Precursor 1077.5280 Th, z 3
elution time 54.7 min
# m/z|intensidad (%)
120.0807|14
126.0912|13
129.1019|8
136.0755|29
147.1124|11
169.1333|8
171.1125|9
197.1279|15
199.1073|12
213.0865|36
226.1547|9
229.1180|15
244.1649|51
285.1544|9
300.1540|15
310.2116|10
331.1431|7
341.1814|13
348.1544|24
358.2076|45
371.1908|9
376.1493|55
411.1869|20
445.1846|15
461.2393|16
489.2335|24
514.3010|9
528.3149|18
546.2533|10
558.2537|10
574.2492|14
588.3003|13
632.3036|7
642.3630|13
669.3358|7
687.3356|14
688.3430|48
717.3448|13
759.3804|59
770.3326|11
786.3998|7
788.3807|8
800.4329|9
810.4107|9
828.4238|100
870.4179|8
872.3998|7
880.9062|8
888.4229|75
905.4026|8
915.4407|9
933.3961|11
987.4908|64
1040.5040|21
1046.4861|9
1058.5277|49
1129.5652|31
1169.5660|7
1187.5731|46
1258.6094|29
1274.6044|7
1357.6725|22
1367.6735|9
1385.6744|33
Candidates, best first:
1. PVIGFGAGEPDFPTPDYIVEAAVEAC[Carbamidomethyl]K[Acetyl]NPK [firm]
Chemical formula: C147H220N34O46S | Monoisotopic mass: 3229.5642 Da | Precursor error: -0.6 ppm | Matched intensity: 88% | Organism: Streptomyces coelicolor | Precursor neutral mass: 3229.562 Da | Residues the ladder does not order: P1-V2, G4-F5, G6-A7, G8-E9, P10-D11, P13-T14, P15-I18
Labelled peaks: 120.08 (Imm-F), 126.09 (Imm-K(ac)-NH3), 129.10 (y1-H2O), 136.08 (Imm-Y), 147.11 (y1), 169.13 (a2), 171.11 (int IG), 197.13 (b2), 199.11 (int PT), 213.09 (int PD), 226.15 (y2-H2O), 229.12 (int VE), 244.16 (y2), 285.15 (int K[Acetyl]N), 300.15 (int VEA), 310.21 (b3), 331.14 (int C[Carbamidomethyl]K[Acetyl]), 341.18 (y3-NH3), 358.21 (y3), 371.19 (int VEAA), 376.15 (int PDY), 411.19 (int PTPD), 445.18 (int C[Carbamidomethyl]K[Acetyl]N), 489.23 (int PDYI), 514.30 (b5), 528.31 (y4), 558.25 (int PDFPT), 574.25 (int PTPDY), 588.30 (int PDYIV), 642.36 (b7), 687.34 (int PTPDYI), 688.34 (y5), 717.34 (int PDYIVE), 759.38 (y6), 800.43 (a9), 810.41 (b9-H2O), 828.42 (b9), 870.42 (y7-H2O), 888.42 (y7), 987.49 (y8), 1040.50 (b11), 1058.53 (y9), 1129.57 (y10), 1169.57 (b12-H2O), 1187.57 (b12), 1258.61 (y11), 1357.67 (y12), 1385.67 (b14)

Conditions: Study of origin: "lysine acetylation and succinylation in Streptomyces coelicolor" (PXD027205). Sample source (organism): Streptomyces coelicolor. Conditions of this sample: strain: M145; material: mycelium cells; medium: TSB with 50 mM glucose; time: log phase, 2 days. Protease used: trypsin. Data were collected with HCD fragmentation on Q Exactive HF-X.